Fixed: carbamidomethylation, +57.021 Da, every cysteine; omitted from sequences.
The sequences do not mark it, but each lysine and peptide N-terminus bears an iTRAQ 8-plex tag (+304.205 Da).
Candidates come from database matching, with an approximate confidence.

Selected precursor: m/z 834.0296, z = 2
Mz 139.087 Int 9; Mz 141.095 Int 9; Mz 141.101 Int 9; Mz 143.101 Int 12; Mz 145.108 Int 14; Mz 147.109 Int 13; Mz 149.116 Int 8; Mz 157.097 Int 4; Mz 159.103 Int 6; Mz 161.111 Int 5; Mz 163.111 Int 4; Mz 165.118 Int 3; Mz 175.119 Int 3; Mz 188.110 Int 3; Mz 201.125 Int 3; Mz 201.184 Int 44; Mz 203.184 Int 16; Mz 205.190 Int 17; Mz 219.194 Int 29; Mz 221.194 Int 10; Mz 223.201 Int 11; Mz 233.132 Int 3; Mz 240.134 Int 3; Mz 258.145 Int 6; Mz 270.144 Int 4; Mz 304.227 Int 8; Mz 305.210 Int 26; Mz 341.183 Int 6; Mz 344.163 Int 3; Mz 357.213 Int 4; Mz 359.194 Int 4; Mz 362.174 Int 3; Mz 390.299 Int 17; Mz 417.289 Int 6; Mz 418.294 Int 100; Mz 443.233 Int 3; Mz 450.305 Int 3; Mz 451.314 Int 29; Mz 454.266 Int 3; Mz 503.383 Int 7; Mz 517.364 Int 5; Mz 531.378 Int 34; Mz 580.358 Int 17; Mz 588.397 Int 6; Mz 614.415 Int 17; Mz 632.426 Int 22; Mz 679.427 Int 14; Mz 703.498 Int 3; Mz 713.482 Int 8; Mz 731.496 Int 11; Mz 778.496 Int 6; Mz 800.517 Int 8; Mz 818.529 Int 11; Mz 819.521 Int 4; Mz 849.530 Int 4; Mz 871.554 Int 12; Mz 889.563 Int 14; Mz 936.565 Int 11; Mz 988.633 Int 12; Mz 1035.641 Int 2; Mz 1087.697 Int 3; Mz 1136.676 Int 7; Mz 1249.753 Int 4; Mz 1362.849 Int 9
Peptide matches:
#1 LITVSAVVEK | almost certain
Modified residues: only the fixed ones; Elemental formula: C62[13C]14H135N17[15N]2O21; Calculated monoisotopic mass: 1666.0490 Da; Backbone bonds with an ion: 9 of 9; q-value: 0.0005; Neutral mass: 1666.045 Da; Residues the ladder does not order: none
Annotated peaks: 240.13 [int(VSA-H2O)]; 258.15 [int(VSA)]; 305.21 [tag ion]; 357.21 [int(VSAV)]; 359.19 [int(TVSA)]; 390.30 [a1]; 418.29 [b1]; 451.31 [y1]; 503.38 [a2]; 531.38 [b2]; 580.36 [y2]; 614.42 [b3-H2O]; 632.43 [b3]; 679.43 [y3]; 703.50 [a4]; 713.48 [b4-H2O]; 731.50 [b4]; 778.50 [y4]; 800.52 [b5-H2O]; 818.53 [b5]; 849.53 [y5]; 871.55 [b6-H2O]; 889.56 [b6]; 936.57 [y6]; 988.63 [b7]; 1035.64 [y7]; 1087.70 [b8]; 1136.68 [y8]; 1249.75 [y9]

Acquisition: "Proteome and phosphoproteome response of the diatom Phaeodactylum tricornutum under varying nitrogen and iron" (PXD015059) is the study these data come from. Sample species: Phaeodactylum tricornutum. Conditions of this sample: material: cells. Peptides were generated by digestion with trypsin. Analysis was carried out on LTQ Orbitrap Velos.